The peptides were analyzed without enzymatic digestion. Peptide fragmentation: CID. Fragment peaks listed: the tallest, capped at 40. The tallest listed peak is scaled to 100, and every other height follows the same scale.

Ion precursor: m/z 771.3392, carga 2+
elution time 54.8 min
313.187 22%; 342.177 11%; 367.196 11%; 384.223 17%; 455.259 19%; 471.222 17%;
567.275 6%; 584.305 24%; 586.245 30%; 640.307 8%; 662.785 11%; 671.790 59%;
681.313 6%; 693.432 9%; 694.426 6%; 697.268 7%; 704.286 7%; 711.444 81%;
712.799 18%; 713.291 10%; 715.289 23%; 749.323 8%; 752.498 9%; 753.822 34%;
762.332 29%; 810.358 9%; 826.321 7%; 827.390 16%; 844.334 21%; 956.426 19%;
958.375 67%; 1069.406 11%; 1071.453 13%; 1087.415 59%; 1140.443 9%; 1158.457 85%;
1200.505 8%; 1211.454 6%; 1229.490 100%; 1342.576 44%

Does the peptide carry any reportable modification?
The answer is no.

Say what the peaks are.
313.187,b3
342.177,y3
367.196,b4-NH3
384.223,b4
455.259,b5
471.222,y4
567.275,b6-NH3
584.305,b6
586.245,y5
662.785,y12-H2O 2+
671.790,y12 2+
681.313,b7-NH3
704.286,b13-NH3 2+
712.799,b13 2+
715.289,y6
762.332,prec-H2O 2+
810.358,b8-NH3
826.321,y7-H2O
827.390,b8
844.334,y7
956.426,b9
958.375,y8
1069.406,y9-H2O
1071.453,b10
1087.415,y9
1140.443,y10-H2O
1158.457,y10
1200.505,b11
1229.490,y11
1342.576,y12

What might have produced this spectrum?
* AQIAAENEEDEHSV - very strong, 99%

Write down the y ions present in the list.
y3, y4, y5, y6, y7, y8, y9, y10, y11 and y12.

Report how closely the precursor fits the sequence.
By calculation the m/z is 771.3393, which means an error of -0.2 ppm.